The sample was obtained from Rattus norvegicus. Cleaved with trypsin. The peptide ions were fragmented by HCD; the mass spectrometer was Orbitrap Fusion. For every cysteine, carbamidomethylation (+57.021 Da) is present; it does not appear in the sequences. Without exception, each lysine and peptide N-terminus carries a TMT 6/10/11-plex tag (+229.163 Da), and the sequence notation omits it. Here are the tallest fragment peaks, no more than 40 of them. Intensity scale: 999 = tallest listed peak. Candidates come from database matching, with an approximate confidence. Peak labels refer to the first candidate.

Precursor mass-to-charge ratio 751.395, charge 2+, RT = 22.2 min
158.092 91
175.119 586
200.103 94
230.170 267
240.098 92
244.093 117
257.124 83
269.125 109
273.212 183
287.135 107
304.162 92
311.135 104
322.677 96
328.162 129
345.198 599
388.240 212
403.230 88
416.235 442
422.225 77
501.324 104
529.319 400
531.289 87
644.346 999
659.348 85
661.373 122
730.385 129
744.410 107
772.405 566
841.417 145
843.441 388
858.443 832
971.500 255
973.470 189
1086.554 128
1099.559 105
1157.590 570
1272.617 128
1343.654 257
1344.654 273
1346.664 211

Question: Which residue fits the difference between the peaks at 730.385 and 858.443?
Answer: Peak-to-peak difference 128.058; matches glutamine (Q), residue mass 128.059.

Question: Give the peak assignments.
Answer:
- 175.119: y1 +R
- 304.162: y2 +E
- 403.230: y3 +V
- 531.289: y4 +Q
- 659.348: y5 +Q
- 730.385: y6 +A
- 858.443: y7 +Q
- 973.470: y8 +D
- 1086.554: y9 +L
- 1157.590: y10 +A
- 345.198: b1 +D
- 416.235: b2 +A
- 529.319: b3 +L
- 644.346: b4 +D
- 772.405: b5 +Q
- 843.441: b6 +A
- 971.500: b7 +Q
- 1099.559: b8 +Q
- 158.092: y1-NH3
- 287.135: y2-NH3
- 841.417: y7-NH3
- 388.240: a2
- 501.324: a3
- 744.410: a5
- 200.103: internal QA
- 244.093: internal DQ
- 257.124: internal QQ
- 328.162: internal QAQ
- 230.170: cleaved tag

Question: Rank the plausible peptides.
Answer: DALDQAQQVER
P(correct): 99%
Other contenders: n/a

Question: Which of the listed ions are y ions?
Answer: y1, y2, y3, y4, y5, y6, y7, y8, y9 and y10.

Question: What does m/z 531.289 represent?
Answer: The m/z 531.289 peak is y4, meaning the last 4 residues (QVER), charge 1+.